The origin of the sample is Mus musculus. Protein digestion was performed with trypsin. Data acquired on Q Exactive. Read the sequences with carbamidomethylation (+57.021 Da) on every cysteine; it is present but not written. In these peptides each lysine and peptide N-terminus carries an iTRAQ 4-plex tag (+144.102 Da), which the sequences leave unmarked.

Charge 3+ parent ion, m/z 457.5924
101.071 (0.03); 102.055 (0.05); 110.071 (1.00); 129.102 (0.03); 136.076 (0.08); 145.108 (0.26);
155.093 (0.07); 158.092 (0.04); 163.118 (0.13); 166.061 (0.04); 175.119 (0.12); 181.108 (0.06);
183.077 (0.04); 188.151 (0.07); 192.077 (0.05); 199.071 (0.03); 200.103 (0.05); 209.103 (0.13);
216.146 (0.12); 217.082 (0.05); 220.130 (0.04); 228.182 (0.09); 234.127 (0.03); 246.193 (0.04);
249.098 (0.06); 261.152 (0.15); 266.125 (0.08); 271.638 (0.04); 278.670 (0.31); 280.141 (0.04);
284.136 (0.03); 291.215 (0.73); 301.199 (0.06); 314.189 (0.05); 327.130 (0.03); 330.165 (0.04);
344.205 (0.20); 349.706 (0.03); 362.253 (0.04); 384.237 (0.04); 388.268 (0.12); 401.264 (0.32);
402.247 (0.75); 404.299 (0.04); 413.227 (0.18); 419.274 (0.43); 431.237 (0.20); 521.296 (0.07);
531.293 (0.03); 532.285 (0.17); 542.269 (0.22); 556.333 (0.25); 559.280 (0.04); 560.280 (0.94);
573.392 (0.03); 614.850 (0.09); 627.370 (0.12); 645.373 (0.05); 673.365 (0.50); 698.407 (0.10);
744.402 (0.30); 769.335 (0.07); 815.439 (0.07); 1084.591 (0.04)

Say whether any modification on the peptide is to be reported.
Negative.

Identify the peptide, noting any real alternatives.
AQSELAAHQK
Probability: 99%
Alternative assignments: none in contention

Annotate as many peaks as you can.
110.07 is imm H | 560.28 is b4 | 402.25 is y2-NH3 | 291.22 is y1 | 673.37 is b5 | 419.27 is y2 | 401.26 is y2-H2O | 278.67 is y3²⁺ | 744.40 is b6 | 145.11 is tag ion | 556.33 is y3 | 542.27 is b4-H2O | 344.21 is b2 | 431.24 is b3 | 413.23 is b3-H2O | 532.29 is a4 | 209.10 is internal AH | 627.37 is y4 | 216.15 is b1 | 698.41 is y5 | 266.13 is internal HQ | 188.15 is a1 | 815.44 is b7 | 181.11 is internal AH-CO | 314.19 is y4²⁺ | 102.06 is imm E | 645.37 is a5 | 217.08 is internal SE | 280.14 is internal AAH | 330.17 is internal SEL | 101.07 is imm Q | 349.71 is y5²⁺ | 199.07 is internal SE-H2O

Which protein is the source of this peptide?
Proteasome subunit alpha type-1 (Psma1, Q9R1P4), residues 52 to 61.